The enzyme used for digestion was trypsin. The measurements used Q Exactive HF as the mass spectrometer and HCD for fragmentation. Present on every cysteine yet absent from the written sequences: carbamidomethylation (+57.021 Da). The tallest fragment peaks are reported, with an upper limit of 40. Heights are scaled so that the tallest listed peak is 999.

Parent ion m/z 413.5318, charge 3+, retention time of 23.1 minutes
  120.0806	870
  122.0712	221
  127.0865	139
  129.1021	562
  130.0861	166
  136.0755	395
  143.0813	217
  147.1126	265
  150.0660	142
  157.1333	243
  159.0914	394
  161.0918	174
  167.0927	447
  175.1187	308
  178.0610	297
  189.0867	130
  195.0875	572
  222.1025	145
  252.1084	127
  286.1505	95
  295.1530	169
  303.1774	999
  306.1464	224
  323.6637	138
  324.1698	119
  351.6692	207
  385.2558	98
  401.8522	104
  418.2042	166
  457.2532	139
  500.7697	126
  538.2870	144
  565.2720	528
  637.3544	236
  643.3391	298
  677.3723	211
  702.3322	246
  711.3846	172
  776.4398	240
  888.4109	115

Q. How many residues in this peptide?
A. A total of 10 residues.

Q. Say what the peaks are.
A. [(303.18, "y2+"), (120.08, "imm(F)"), (195.09, "b2+"), (565.27, "y4+"), (167.09, "a2+"), (159.09, "imm(W)"), (175.12, "y1+"), (702.33, "y5+"), (351.67, "y5++"), (418.20, "y3+"), (252.11, "b3+"), (888.41, "y6+"), (286.15, "y2-NH3+")]

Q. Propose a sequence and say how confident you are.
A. GHGVWHFDQR (confidence 0.99)

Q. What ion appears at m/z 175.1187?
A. Peak m/z 175.1187 -> y1+: the last residue (R), charge 1+.

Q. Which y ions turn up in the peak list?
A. y1, y2, y3, y4, y5 and y6.

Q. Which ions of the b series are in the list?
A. b2 and b3.